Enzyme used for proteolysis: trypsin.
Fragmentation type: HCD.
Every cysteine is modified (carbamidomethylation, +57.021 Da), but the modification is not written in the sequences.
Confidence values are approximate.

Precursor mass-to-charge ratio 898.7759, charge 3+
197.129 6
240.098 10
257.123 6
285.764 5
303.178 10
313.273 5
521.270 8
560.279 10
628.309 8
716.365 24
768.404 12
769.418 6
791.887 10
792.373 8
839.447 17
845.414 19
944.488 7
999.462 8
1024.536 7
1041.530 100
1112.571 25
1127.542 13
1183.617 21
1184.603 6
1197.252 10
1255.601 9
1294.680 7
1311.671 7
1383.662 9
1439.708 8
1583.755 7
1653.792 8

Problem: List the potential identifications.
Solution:
1) ALRNQANACQQQQAAPVEGVAGEQR (confidence 0.99)

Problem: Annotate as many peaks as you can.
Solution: 303.178 is y2; 560.279 is y5; 716.365 is y7; 845.414 is y8; 944.488 is y9; 1041.530 is y10; 521.270 is y10++; 1112.571 is y11; 1183.617 is y12; 1311.671 is y13; 1439.708 is y14; 768.404 is b7; 839.447 is b8; 999.462 is b9; 1127.542 is b10; 1255.601 is b11; 628.309 is b11++; 1383.662 is b12; 791.887 is b14++; 1653.792 is b15; 197.129 is internal PV; 257.123 is internal QQ

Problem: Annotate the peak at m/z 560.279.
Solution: m/z 560.279 is assigned as y5, that is, the last 5 residues (AGEQR), charge 1+.

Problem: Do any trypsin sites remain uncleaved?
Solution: After R3; 1 in total.